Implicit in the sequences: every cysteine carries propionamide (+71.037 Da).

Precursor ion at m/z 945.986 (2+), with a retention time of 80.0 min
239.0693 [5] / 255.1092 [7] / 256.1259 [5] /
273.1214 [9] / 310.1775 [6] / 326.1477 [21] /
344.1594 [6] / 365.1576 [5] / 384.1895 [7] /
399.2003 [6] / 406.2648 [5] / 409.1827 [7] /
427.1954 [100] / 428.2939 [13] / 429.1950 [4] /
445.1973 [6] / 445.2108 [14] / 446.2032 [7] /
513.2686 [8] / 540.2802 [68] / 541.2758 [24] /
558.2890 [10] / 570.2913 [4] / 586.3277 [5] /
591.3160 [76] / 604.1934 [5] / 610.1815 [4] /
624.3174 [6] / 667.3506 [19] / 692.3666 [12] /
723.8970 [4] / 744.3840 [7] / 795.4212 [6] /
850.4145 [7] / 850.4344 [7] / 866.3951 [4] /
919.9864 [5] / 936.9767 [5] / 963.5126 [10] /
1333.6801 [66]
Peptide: [Carbamyl]-GATATLPCVLGTTPPSYK
P(correct): 85%
Other contenders: something unlisted, probability 15%
Formula: C83H135N21O27S
Calculated mass: 1889.9557 Da
Intensity explained: 74%
Bonds covered: 9 of 17
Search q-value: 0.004
Organism: Homo sapiens
Precursor neutral mass: 1889.957 Da
Stretches of unproven order: G1-T3, P7-V9, G11-T12, P14-S16, Y17-K18
Annotated peaks: 255.1092 -> b3-H2O, 273.1214 -> b3, 310.1775 -> y2, 326.1477 -> b4-H2O, 344.1594 -> b4, 427.1954 -> b5-H2O, 445.2108 -> b5, 540.2802 -> b6-H2O, 558.2890 -> b6, 591.3160 -> y5, 667.3506 -> y12 2+, 692.3666 -> y6, 723.8970 -> y13 2+, 850.4344 -> y8, 936.9767 -> precursor-H2O 2+, 963.5126 -> y9, 1333.6801 -> y12

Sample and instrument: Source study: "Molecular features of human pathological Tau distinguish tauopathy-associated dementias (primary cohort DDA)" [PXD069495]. Biological source: Homo sapiens. Enzymatic digestion was performed using trypsin. Tandem mass spectra were obtained on timsTOF Pro.